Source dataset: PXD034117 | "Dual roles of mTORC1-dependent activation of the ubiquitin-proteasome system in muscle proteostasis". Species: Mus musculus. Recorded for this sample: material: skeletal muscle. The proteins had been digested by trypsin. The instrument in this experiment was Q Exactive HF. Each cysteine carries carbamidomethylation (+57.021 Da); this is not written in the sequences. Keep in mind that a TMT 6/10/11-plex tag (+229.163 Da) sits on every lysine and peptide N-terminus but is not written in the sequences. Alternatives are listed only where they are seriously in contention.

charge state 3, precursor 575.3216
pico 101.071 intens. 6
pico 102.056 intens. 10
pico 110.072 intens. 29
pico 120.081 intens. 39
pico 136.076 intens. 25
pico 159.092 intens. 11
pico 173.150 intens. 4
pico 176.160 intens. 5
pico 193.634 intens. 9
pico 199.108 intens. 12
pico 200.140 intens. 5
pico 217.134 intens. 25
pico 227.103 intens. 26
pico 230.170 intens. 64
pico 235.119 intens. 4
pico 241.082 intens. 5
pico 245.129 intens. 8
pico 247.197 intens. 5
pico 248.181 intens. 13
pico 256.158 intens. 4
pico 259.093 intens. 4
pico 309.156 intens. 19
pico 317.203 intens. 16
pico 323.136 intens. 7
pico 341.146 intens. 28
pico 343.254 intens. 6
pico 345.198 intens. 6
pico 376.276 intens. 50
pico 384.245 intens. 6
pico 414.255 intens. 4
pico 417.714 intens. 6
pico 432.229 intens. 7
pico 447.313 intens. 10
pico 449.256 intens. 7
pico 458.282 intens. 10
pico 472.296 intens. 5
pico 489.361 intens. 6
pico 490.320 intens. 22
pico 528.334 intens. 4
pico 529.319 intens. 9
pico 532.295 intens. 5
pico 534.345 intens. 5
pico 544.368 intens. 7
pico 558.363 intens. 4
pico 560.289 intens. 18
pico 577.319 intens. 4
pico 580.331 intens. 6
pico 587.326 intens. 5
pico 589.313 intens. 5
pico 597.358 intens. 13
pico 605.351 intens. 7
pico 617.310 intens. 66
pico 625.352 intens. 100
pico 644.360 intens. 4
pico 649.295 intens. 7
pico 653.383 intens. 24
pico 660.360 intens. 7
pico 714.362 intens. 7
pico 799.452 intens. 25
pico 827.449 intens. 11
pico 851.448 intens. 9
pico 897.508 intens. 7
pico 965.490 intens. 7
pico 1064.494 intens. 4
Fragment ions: 376.276: y1 +K; 490.320: y2 +N; 653.383: y3 +Y; 897.508: y5 +PF; 449.256: y5++; 345.198: b1 +D; 432.229: b2 +S; 560.289: b3 +Q; 617.310: b4 +G; 714.362: b5 +P; 827.449: b6 +L; 317.203: a1; 532.295: a3; 589.313: a4; 799.452: a6; 101.071: Q immonium; 120.081: F immonium; 136.076: Y immonium; 230.170: intact tag
Sequence: DSQGPLPFYNK
Confidence: 99%
Competing matches: none
PTMs: only the fixed ones; Molecular formula: C74[13C]8H124N16[15N]2O22; Error: +4.8 ppm; Protein: Mitochondrial dicarboxylate carrier (Slc25a10, Q9QZD8); Position in protein: 91-101; Taxon: Mus musculus; Precursor neutral mass: 1722.943 Da; Stretches of unproven order: P7-F8